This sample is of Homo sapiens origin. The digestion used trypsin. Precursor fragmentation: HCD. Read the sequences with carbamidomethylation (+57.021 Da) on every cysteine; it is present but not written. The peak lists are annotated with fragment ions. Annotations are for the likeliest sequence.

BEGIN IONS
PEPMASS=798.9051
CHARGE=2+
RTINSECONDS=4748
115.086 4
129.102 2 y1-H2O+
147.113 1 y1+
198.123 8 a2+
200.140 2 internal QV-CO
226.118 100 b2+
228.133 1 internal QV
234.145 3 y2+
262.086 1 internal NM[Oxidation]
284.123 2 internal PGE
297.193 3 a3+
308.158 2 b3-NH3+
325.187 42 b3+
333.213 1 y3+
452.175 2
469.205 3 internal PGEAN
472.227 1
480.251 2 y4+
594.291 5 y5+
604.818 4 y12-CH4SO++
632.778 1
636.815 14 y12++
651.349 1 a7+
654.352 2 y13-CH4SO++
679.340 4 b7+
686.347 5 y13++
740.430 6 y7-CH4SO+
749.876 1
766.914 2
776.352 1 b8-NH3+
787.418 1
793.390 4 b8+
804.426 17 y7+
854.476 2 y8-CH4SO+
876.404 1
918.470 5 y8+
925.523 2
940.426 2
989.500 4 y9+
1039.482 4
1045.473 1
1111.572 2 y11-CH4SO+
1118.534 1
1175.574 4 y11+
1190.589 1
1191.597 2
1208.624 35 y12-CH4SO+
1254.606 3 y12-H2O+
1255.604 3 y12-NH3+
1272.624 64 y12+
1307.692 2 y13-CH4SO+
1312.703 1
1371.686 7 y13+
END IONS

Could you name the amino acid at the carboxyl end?
Lysine, symbol K.

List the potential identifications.
1. PQVPGEANPINM[Oxidation]VSK 99%

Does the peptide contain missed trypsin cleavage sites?
No missed cleavages.

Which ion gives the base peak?
For m/z 226.118, the assignment is b2+: the first 2 residues (PQ), charge 1+.

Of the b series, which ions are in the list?
b2, b3, b7 and b8.